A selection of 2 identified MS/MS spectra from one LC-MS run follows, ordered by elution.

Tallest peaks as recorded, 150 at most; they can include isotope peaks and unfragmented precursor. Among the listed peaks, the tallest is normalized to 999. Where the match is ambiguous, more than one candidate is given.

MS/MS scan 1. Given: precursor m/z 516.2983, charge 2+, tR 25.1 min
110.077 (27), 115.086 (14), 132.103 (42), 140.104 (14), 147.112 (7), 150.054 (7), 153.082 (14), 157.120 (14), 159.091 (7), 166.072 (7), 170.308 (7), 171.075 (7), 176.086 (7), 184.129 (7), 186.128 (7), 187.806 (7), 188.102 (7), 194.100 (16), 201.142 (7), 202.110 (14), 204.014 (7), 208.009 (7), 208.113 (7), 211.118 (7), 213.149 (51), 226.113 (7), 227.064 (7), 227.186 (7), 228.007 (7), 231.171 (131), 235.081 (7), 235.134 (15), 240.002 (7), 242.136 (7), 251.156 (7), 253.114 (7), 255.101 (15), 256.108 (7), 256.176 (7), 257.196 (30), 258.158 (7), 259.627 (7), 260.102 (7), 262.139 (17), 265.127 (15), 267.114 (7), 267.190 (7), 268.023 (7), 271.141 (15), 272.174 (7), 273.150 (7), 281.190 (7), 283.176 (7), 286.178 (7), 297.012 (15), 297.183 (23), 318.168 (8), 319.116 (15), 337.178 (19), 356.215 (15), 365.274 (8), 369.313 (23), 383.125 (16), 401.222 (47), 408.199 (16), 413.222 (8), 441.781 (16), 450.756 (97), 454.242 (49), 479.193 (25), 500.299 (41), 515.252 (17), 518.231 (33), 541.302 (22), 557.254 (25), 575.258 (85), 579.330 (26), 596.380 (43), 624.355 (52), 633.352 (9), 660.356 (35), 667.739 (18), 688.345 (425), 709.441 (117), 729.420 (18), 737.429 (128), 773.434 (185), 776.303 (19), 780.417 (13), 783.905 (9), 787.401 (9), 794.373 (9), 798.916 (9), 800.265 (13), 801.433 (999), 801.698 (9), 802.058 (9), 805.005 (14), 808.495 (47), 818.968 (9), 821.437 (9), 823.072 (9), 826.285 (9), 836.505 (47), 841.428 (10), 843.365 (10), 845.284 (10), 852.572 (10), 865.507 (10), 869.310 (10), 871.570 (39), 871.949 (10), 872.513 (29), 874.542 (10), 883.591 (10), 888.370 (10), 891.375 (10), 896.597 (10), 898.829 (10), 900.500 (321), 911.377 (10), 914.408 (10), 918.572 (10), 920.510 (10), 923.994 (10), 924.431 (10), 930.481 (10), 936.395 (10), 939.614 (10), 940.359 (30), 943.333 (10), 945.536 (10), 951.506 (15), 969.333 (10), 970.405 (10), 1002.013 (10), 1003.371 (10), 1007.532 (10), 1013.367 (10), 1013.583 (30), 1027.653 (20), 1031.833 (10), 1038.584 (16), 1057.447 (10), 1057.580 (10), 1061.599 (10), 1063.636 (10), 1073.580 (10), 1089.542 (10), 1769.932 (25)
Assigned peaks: 132.103 y1 +I, 231.171 y2 +V, 256.176 b2 +RV, 518.231 b4 +M[Oxidation]D, 259.627 b4++, 575.258 b5 +G, 688.345 b6 +L, 801.433 b7 +L, 401.222 b7++, 900.500 b8 +V, 450.756 b8++, 454.242 b4-CH4SO, 557.254 b5-H2O, 737.429 b7-CH4SO, 836.505 b8-CH4SO, 660.356 a6, 773.434 a7
Interpretation: RVM[Oxidation]DGLLVI (prob. 0.90)
Cleavages seen: 6 of 8

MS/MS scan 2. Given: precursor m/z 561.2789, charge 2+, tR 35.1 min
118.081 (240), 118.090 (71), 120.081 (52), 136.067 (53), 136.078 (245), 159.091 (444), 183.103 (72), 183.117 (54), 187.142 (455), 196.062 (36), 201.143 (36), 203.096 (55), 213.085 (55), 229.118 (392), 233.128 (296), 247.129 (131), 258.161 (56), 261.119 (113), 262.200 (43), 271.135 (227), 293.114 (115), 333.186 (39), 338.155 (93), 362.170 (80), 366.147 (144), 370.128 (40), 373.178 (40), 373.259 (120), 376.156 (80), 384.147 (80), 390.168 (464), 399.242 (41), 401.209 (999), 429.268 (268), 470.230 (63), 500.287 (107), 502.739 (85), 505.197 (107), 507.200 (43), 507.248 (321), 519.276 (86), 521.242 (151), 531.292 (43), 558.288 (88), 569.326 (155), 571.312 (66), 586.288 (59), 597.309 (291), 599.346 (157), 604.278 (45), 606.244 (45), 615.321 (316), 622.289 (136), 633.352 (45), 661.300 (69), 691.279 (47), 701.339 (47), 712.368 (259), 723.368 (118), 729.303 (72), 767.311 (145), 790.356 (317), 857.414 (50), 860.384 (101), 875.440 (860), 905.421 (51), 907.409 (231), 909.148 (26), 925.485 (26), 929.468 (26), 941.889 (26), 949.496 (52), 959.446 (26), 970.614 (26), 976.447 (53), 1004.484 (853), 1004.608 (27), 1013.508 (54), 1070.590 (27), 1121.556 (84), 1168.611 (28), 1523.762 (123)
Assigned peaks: 247.129 y2 +EV, 507.248 y4 +PY, 907.409 y7 +WVD, 500.287 b4, 615.321 b5 +D, 712.368 b6 +P, 875.440 b7 +Y, 1004.484 b8 +E, 229.118 y2-H2O, 597.309 b5-H2O, 857.414 b7-H2O, 187.142 a2, 1121.556 precursor, 293.114 internal-YE, 390.168 internal-PYE, 399.242 internal-LWV, 505.197 internal-DPYE, 136.078 Imm-Y, 159.091 Imm-W
Interpretation: TLWVDPYEV (prob. 0.90)
Cleavages seen: 6 of 8

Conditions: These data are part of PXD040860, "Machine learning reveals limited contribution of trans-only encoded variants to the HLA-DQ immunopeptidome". In terms of species, the sample is from Homo sapiens. The sample: run type: fraction series; strain: IHW09093; material: HLA-homozygous B lymphoblastoid cells; medium: RPMI with 15% fetal bovine serum and sodium pyruvate; extract: HLA-DQ-bound peptides (SPVL3 antibody affinity eluate); fraction: RP-HPLC fraction 25. Was there a digestion step? No, the peptides were measured without protease treatment. The measurements were made on TripleTOF 5600.